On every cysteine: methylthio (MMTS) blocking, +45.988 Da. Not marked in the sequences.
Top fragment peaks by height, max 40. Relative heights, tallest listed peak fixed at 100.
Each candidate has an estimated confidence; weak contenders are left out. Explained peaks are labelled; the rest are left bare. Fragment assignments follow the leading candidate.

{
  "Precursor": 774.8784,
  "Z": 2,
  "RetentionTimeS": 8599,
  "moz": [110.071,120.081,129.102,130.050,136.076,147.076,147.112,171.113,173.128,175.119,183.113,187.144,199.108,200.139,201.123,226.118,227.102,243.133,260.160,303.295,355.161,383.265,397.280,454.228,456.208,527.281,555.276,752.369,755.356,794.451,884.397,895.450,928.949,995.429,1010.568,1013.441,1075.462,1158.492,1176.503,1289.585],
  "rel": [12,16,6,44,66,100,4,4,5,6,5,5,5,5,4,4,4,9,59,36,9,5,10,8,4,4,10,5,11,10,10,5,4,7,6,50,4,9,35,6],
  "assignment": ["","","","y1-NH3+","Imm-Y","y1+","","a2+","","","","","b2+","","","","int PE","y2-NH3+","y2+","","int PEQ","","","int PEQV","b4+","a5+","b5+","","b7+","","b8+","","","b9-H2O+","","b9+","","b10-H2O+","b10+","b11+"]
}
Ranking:
* TPEQVAEEEYLLQ	0.99
Modified residues: none
Chemical formula: C68H105N15O26
Calculated mass: 1547.7355 Da
Error: +4.3 ppm
Backbone bonds with an ion: 9 of 12
Protein match: DNA methyltransferase 1-associated protein 1 (Dmap1, Q9JI44)
Location: 237-249
Neutral mass: 1547.742 Da
Order not fixed by the main ion series: T1-P2, E3-Q4, A6-E7

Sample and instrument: The sample was obtained from Mus musculus. Sample conditions: strain: TSGFP trophoblast stem cell line; material: trophoblast stem cells; genotype: Tbl1x-3xFlag overexpression; treatment: PD0325901; dose: 3 µM; extract: anti-FLAG co-immunoprecipitation of nuclear extract, on-bead digest; method: Q Exactive HF. The protease used was trypsin. Fragmentation technique: HCD.